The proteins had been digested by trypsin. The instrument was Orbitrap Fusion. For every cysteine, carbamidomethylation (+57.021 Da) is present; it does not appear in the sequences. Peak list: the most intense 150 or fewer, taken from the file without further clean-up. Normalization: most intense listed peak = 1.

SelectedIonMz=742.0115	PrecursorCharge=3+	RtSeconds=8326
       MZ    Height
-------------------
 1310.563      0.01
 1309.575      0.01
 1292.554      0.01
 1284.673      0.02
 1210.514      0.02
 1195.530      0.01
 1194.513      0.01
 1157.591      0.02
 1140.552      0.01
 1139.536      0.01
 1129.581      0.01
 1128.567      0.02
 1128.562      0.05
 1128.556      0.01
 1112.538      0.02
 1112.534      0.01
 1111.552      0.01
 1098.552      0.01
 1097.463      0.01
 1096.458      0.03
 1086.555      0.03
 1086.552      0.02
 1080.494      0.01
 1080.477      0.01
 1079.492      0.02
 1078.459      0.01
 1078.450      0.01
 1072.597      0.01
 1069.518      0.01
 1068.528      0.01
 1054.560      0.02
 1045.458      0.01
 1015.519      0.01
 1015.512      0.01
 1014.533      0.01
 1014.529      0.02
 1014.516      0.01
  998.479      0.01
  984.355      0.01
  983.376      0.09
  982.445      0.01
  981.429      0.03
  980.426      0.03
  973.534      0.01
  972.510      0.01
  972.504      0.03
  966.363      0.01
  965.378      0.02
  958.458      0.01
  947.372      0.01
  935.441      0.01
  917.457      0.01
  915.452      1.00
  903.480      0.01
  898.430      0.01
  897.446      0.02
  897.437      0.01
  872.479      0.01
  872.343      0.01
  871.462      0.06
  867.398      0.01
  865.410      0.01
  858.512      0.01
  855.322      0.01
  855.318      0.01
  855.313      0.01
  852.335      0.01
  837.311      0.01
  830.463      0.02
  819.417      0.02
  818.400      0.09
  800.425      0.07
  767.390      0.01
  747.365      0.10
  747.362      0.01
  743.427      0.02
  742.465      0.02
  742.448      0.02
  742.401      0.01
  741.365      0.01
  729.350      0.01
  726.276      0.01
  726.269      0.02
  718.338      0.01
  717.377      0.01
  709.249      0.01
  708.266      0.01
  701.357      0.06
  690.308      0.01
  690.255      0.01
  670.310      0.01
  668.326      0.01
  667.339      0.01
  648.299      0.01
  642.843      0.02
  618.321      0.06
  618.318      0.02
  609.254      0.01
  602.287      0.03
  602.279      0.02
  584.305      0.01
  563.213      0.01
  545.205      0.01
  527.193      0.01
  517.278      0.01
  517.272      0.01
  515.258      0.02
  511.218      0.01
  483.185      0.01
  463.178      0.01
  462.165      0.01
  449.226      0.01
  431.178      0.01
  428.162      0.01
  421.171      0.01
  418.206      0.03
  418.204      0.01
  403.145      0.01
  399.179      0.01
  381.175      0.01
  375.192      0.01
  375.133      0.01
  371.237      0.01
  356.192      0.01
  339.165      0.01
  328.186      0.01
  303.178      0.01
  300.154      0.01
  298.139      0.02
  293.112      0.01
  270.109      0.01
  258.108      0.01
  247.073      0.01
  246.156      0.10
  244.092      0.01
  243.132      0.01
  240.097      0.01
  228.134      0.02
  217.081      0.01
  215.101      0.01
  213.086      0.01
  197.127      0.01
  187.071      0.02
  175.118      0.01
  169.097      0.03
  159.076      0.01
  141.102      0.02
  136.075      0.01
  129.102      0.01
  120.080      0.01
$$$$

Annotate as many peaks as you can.
915.452: y9 | 246.156: y2 | 818.400: y8 | 983.376: b8 | 618.321: y6 | 1128.562: y11 | 1096.458: b9 | 169.097: int. PA | 418.206: y4 | 965.378: b8-H2O | 1014.529: y10 | 1210.514: b10 | 228.134: int. IN | 726.269: b6 | 187.071: int. DA | 298.139: int. PAE | 141.102: int. PA-CO | 897.446: y9-H2O | 855.318: b7 | 517.278: y5 | 545.205: b5-H2O | 708.266: b6-H2O | 258.108: int. EQ | 136.075: Y immonium | 1309.575: b11 | 175.118: y1 | 375.133: b3 | 159.076: int. DA-CO | 563.213: b5 | 747.362: y7 | 247.073: b2 | 898.430: y9-NH3 | 421.171: int. YEQ | 240.097: int. EQ-H2O | 837.311: b7-H2O | 1078.450: b9-H2O | 197.127: int. VP | 293.112: int. YE | 729.350: y7-H2O | 449.226: y9-H2O^2 | 462.165: b4 | 244.092: int. DQ | 356.192: int. QIN | 1097.463: b9 M+1 | 1292.554: b11-NH3 | 709.249: b6-NH3

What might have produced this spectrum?
1. MDQSTYEQINVPAETVGDAR 99%

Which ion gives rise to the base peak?
The ion observed at m/z 915.452 is y9. It represents the last 9 residues (PAETVGDAR), charge 1+.

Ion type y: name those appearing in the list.
y1, y2, y4, y5, y6, y7, y8, y9, y10 and y11.

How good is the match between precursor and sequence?
The calculated m/z equals 742.0111; accordingly, the error equals +0.6 ppm.

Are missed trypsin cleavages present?
Count: 0.